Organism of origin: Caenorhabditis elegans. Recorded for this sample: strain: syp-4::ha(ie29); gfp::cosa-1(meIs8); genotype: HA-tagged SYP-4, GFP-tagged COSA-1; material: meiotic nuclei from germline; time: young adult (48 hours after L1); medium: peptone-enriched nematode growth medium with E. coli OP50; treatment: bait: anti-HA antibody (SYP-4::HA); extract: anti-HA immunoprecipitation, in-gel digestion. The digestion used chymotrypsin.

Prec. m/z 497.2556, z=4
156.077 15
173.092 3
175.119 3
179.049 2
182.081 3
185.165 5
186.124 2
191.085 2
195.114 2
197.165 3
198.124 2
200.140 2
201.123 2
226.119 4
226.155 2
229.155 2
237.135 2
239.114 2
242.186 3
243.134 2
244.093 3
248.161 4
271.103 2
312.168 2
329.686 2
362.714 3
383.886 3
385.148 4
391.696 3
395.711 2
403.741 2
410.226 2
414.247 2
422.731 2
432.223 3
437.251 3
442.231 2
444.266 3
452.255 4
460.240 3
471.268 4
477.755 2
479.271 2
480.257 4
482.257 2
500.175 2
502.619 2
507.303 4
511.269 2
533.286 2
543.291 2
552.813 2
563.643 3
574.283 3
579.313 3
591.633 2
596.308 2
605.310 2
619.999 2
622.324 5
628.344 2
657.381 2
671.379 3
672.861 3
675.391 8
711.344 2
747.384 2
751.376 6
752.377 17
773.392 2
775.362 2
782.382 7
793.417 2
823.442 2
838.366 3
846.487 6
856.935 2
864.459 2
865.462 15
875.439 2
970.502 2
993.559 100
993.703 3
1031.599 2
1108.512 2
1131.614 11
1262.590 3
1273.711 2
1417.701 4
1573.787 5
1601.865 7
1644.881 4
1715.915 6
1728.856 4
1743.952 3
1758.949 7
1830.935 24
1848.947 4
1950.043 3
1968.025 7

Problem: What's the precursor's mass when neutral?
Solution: The calculation (m/z − 1.00728) × 4 returns 1984.993 Da.

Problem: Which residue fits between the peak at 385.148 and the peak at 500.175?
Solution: It works out to 115.027, which fits aspartate (D) (residue mass 115.027).

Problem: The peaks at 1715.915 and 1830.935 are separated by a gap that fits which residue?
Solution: Gap: 115.020 | Match: aspartate (D) | Residue mass: 115.027

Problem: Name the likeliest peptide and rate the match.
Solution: TRGVGPRGPGGRPLQDGGDH, 99%

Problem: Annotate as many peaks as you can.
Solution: 156.077 -> y1, 271.103 -> y2, 362.714 -> b7^2, 385.148 -> y4, 414.247 -> b4, 471.268 -> b5, 500.175 -> y5, 671.379 -> b14-17^2, 838.366 -> y8, 1108.512 -> y11, 1131.614 -> b12-17, 1262.590 -> y13, 1601.865 -> b16, 1715.915 -> b18, 1728.856 -> y18, 1830.935 -> b19

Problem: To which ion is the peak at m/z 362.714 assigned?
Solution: You are looking at b7^2 at m/z 362.714, which corresponds to the first 7 residues (TRGVGPR), charge 2+.

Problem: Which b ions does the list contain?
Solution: b4, b5, b7, b16, b18 and b19.

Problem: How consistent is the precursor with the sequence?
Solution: Referenced to the computed m/z of 497.2558, the error is -0.3 ppm.